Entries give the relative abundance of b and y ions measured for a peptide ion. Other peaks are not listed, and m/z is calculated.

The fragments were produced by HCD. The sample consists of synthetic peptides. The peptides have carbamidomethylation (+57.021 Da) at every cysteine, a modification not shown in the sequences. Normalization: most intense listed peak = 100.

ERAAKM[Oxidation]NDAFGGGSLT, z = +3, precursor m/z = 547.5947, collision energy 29
120.066 / 100 [y(1)]
233.150 / 16 [y(2)]
286.151 / 9 [b(2)]
320.182 / 1 [y(3)]
352.181 / 2 [b(6)(2+)]
357.188 / 4 [b(3)]
377.203 / 1 [y(4)]
409.203 / 3 [b(7)(2+)]
428.225 / 20 [b(4)]
466.716 / 13 [b(8)(2+)]
502.235 / 11 [b(9)(2+)]
556.320 / 9 [b(5)]
575.769 / 15 [b(10)(2+)]
604.280 / 10 [b(11)(2+)]
607.280 / 1 [y(12)(2+)]
632.791 / 8 [b(12)(2+)]
642.798 / 1 [y(13)(2+)]
661.301 / 22 [b(13)(2+)]
703.356 / 3 [b(6)]
704.817 / 53 [b(14)(2+)]
761.359 / 7 [b(15)(2+)]
817.398 / 1 [b(7)]
932.425 / 4 [b(8)]
1003.463 / 3 [b(9)]
1150.531 / 1 [b(10)]
1408.627 / 1 [b(14)]

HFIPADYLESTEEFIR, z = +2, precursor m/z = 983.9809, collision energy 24
175.119 / 2 [y(1)]
285.135 / 54 [b(2)]
398.219 / 72 [b(3)]
435.271 / 2 [y(3)]
564.314 / 2 [y(4)]
566.309 / 1 [b(5)]
681.336 / 7 [b(6)]
785.375 / 12 [y(13)(2+)]
794.404 / 1 [y(6)]
841.917 / 15 [y(14)(2+)]
844.399 / 2 [b(7)]
881.436 / 4 [y(7)]
915.451 / 2 [y(15)(2+)]
957.483 / 2 [b(8)]
1010.479 / 5 [y(8)]
1086.526 / 2 [b(9)]
1123.563 / 4 [y(9)]
1173.557 / 1 [b(10)]
1286.626 / 9 [y(10)]
1401.653 / 3 [y(11)]
1403.648 / 1 [b(12)]
1472.690 / 2 [y(12)]
1532.690 / 1 [b(13)]
1569.743 / 100 [y(13)]
1682.827 / 20 [y(14)]
1792.843 / 1 [b(15)]
1829.896 / 3 [y(15)]

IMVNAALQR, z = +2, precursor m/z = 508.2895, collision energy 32
175.119 / 12 [y(1)]
245.132 / 39 [b(2)]
303.178 / 4 [y(2)]
344.200 / 2 [b(3)]
416.262 / 12 [y(3)]
487.299 / 21 [y(4)]
558.336 / 23 [y(5)]
672.379 / 71 [y(6)]
771.447 / 100 [y(7)]
902.488 / 27 [y(8)]

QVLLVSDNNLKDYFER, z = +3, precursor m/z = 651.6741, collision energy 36
175.119 / 37 [y(1)]
226.119 / 2 [y(3)(2+)]
228.134 / 36 [b(2)]
304.162 / 12 [y(2)]
341.218 / 19 [b(3)]
429.211 / 8 [y(6)(2+)]
451.230 / 22 [y(3)]
454.302 / 1 [b(4)]
485.753 / 3 [y(7)(2+)]
542.775 / 9 [y(8)(2+)]
599.796 / 27 [y(9)(2+)]
614.293 / 90 [y(4)]
657.310 / 16 [y(10)(2+)]
700.826 / 66 [y(11)(2+)]
729.320 / 100 [y(5)]
750.360 / 46 [y(12)(2+)]
806.902 / 14 [y(13)(2+)]
857.415 / 88 [y(6)]
863.444 / 6 [y(14)(2+)]
970.499 / 30 [y(7)]
1084.542 / 16 [y(8)]
1198.585 / 13 [y(9)]
1313.612 / 10 [y(10)]
1400.644 / 30 [y(11)]
1499.713 / 6 [y(12)]

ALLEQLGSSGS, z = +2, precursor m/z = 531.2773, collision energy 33
106.050 / 58 [y(1)]
163.071 / 58 [y(2)]
185.128 / 100 [b(2)]
250.103 / 26 [y(3)]
298.213 / 38 [b(3)]
337.135 / 9 [y(4)]
394.157 / 20 [y(5)]
427.255 / 19 [b(4)]
507.241 / 21 [y(6)]
555.314 / 30 [b(5)]
635.299 / 6 [y(7)]
668.398 / 14 [b(6)]
725.419 / 6 [b(7)]

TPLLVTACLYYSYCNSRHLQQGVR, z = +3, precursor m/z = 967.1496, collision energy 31
175.119 / 26 [y(1)]
199.108 / 28 [b(2)]
312.192 / 67 [b(3)]
425.276 / 37 [b(4)]
802.889 / 11 [y(13)(2+)]
965.952 / 20 [y(15)(2+)]
1022.495 / 23 [y(16)(2+)]
1102.510 / 42 [y(17)(2+)]
1138.028 / 44 [y(18)(2+)]
1188.552 / 100 [y(19)(2+)]
1238.086 / 80 [y(20)(2+)]
1294.628 / 34 [y(21)(2+)]
1351.171 / 13 [y(22)(2+)]

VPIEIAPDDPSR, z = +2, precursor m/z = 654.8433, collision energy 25
175.119 / 3 [y(1)]
197.128 / 31 [b(2)]
262.151 / 1 [y(2)]
310.213 / 15 [b(3)]
343.659 / 3 [y(6)(2+)]
359.204 / 76 [y(3)]
379.177 / 1 [y(7)(2+)]
435.719 / 1 [y(8)(2+)]
439.255 / 42 [b(4)]
474.231 / 16 [y(4)]
500.241 / 1 [y(9)(2+)]
552.339 / 31 [b(5)]
556.783 / 3 [y(10)(2+)]
589.258 / 2 [y(5)]
605.309 / 100 [y(11)(2+)]
623.376 / 32 [b(6)]
686.310 / 73 [y(6)]
720.429 / 1 [b(7)]
757.348 / 56 [y(7)]
835.456 / 3 [b(8)]
870.432 / 28 [y(8)]
950.483 / 14 [b(9)]
999.474 / 29 [y(9)]
1112.558 / 19 [y(10)]
1209.611 / 3 [y(11)]